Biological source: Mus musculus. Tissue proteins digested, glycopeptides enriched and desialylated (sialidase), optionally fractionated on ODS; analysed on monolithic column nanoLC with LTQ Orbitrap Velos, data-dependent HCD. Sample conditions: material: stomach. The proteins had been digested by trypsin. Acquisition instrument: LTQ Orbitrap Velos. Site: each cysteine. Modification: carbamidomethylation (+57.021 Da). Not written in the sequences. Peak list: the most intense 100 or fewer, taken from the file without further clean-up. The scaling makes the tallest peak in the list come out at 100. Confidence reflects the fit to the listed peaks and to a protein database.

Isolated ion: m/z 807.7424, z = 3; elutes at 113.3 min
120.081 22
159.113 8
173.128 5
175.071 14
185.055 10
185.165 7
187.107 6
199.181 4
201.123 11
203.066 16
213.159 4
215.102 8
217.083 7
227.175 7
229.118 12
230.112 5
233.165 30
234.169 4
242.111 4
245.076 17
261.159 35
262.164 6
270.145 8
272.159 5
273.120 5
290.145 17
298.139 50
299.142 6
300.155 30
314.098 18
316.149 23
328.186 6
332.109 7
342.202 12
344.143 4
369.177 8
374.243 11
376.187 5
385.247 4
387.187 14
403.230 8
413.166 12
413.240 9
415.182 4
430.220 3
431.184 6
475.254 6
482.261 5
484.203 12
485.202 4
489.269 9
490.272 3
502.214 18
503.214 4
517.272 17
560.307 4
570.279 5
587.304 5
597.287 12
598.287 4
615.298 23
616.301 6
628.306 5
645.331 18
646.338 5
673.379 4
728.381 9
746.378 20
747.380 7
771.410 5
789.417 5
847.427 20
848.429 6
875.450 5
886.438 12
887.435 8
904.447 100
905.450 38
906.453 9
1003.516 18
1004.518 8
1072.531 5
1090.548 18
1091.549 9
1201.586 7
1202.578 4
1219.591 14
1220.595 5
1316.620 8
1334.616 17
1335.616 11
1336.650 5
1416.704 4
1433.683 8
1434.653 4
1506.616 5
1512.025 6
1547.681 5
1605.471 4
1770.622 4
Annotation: y2 +RD 290.145, y3 +L 403.230, y4 +N 517.272, y5 +Q 645.331, y6 +T 746.378, y7 +T 847.427, y8 +G 904.447, y9 +V 1003.516, y10 +S 1090.548, y11 +E 1219.591, y12 +D 1334.616, y13 +V 1433.683, b2 +DS 203.066, b3 +L 316.149, b4 +A 387.187, b5 +D 502.214, b6 +L 615.298, b7 +I 728.381, b8 +F 875.450, y2-NH3 273.120, y5-NH3 628.306, y8-H2O 886.438, y10-H2O 1072.531, y11-H2O 1201.586, b2-H2O 185.055, b3-H2O 298.139, b4-H2O 369.177, b5-H2O 484.203, b6-H2O 597.287, a2 175.071, a6 587.304, internal SV-CO 159.113, internal SL-CO 173.128, internal LV-CO 185.165, internal SV 187.107, internal LI-CO 199.181, internal SL 201.123, internal LV 213.159, internal VD 215.102, internal ES 217.083, internal LI 227.175, internal DL 229.118, internal TQ 230.112, internal IF-CO 233.165, internal DE 245.076, internal IF 261.159, internal SLA 272.159, internal LAD 300.155, internal DES-H2O 314.098, internal LVD 328.186, internal DES 332.109, internal DLI 342.202, internal VDE 344.143, internal LIF 374.243, internal LADL 413.240, internal FLVD 475.254, internal DLIF 489.269, Imm-F 120.081, internal IF-CO M+1 234.169, internal IF M+1 262.164, b3-H2O M+1 299.142, b5-H2O M+1 485.202, internal DLIF M+1 490.272, b5 M+1 503.214, b6-H2O M+1 598.287, b6 M+1 616.301, y5 M+1 646.338, y6 M+1 747.380, y7 M+1 848.429, y8-H2O M+1 887.435, y8 M+1 905.450, y8 M+2 906.453, y9 M+1 1004.518, y10 M+1 1091.549, y11 M+1 1220.595, y12 M+1 1335.616
Best match: DSLADLIFLVDESVGTTQNLRD
Confidence: 99%
Matched intensity: 89%
Bond coverage: 19 of 21
From protein: Collagen alpha-5(VI) chain (Col6a5, A6H584)
Location: 264-285
Species: Mus musculus
Precursor neutral mass: 2420.205 Da
Cleavage: one end was not made by the enzyme
Order not shown by the fragments: D1-S2, R21-D22